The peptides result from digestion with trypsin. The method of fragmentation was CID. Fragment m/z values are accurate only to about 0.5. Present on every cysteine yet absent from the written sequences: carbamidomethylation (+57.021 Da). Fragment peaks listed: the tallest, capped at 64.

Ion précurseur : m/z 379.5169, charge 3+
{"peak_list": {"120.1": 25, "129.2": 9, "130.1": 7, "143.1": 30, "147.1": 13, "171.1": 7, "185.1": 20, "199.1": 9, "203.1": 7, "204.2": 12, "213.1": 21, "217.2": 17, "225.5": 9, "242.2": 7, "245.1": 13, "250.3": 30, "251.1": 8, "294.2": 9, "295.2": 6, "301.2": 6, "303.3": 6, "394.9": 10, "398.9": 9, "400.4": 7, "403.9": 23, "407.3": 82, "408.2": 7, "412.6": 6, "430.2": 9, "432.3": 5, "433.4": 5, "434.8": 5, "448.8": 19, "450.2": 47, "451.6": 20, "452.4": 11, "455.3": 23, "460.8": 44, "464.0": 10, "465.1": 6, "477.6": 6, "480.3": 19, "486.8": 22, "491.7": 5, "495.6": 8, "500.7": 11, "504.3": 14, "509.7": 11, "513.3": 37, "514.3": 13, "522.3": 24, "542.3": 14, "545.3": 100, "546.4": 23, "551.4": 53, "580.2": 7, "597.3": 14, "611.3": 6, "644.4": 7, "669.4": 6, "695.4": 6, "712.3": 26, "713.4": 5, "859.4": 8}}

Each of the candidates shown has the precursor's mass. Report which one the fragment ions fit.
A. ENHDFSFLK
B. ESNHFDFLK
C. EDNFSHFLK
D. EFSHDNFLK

Option B. Matched fragment ions of the b and y series: 5 for A, 10 for B, 6 for C and 6 for D.

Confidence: 0.99
Assigned peaks: y3 (407.3) | b4-18 (450.2) | y7^2 (460.8) | b6-18 (712.3) | immonium F (120.1) | y4 (522.3) | y6^2 (403.9) | b8-18^2 (486.8) | b2 (217.2) | y8^2 or y4-18 (504.3) | b5-18 (597.3) | y1 (147.1) | y3^2 (204.2) | y6-18^2 (394.9) | b2-18 (199.1) | y1-18 (129.2) | b7-18 (859.4) | y3 M+1 (408.2) | y2-18 (242.2) | y5 (669.4) | a3 (303.3)